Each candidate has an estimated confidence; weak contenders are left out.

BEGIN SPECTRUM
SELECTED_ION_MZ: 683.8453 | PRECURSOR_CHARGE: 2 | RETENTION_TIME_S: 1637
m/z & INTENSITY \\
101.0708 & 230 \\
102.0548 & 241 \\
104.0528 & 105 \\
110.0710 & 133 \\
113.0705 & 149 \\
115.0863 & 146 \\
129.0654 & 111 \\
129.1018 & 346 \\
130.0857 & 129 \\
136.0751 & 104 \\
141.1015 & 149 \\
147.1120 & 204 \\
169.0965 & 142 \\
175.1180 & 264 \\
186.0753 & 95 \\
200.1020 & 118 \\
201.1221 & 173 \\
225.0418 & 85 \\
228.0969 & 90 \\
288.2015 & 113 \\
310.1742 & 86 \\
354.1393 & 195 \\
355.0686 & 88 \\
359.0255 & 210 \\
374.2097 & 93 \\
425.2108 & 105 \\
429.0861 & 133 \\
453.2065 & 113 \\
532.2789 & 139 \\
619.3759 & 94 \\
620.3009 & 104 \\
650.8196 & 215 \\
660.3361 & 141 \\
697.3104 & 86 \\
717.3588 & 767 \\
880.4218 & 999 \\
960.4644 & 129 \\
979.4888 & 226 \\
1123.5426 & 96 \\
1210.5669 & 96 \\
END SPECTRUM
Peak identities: y1 (175.1180) | y6 (532.2789) | y8 (660.3361) | y9 (717.3588) | y10 (880.4218) | y11 (979.4888) | y13 (1123.5426) | y14 (1210.5669) | Imm-Y (136.0751)
Potential peptides: {"RSGSVYGGAGGSGVR": "almost certain"}
Molecular formula: C55H91N21O20 | Share of listed intensity explained: 39% | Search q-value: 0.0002 | Species: Sparus aurata

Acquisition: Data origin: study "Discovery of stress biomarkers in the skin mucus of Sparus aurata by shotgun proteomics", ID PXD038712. The sample comes from Sparus aurata. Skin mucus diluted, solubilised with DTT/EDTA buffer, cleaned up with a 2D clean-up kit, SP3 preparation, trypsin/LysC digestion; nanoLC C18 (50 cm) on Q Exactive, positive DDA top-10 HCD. Experimental condition: material: skin mucus; treatment: hypoxia. Peptides were generated by digestion with trypsin. Analysis was carried out on Q Exactive.